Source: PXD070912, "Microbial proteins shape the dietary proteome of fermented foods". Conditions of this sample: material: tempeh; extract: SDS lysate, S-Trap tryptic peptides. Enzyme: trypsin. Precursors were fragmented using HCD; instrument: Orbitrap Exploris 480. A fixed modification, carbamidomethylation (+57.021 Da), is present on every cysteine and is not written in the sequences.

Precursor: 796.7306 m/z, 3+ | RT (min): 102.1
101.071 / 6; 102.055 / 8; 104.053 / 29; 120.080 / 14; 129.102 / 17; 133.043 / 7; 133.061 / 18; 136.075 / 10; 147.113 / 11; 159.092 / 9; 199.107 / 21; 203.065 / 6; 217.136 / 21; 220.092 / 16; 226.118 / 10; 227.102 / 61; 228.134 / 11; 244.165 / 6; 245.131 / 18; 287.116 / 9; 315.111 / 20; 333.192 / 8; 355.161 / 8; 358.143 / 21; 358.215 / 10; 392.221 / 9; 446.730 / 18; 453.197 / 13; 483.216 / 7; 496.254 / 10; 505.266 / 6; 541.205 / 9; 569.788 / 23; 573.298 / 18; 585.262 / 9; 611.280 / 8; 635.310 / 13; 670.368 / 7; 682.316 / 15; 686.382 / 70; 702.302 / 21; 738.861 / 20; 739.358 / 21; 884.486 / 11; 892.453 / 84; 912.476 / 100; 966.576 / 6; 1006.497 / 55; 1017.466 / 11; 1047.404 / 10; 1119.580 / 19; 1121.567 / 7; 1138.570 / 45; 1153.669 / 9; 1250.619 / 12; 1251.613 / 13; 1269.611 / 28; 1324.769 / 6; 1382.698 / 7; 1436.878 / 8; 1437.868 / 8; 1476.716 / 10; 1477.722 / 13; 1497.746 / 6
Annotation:
  147.113 y1 +K
  333.192 y2 +W
  496.254 y3 +Y
  611.280 y4 +D
  682.316 y5 +A
  892.453 y7 +PL
  446.730 y7++
  1006.497 y8 +N
  1119.580 y9 +I
  1250.619 y10 +M
  1476.716 y12 +PE
  738.861 y12++
  573.298 b5
  686.382 b6 +I
  392.221 b7++ +P
  912.476 b8 +E
  505.266 b9++ +P
  1138.570 b10 +E
  569.788 b10++
  1269.611 b11 +M
  635.310 b11++
  1382.698 b12 +I
  129.102 y1-H2O
  884.486 a8
  199.107 internal PE-CO
  217.136 internal MI-CO
  227.102 internal PE
  228.134 internal IN
  245.131 internal MI
  358.143 internal PEM
  453.197 internal PEPE
  102.055 imm. E
  104.053 imm. M
  136.075 imm. Y
  159.092 imm. W
  739.358 y12++ isotope
  1251.613 y10 isotope
  1477.722 y12 isotope
Potential peptides:
1. SSRLEIPEPEMINPLADYWK - 0.99
PTMs: none; Calculated monoisotopic mass: 2387.1831 Da; Observed mass: 2387.170 Da; Residues the ladder does not order: S1-E5, P14-L15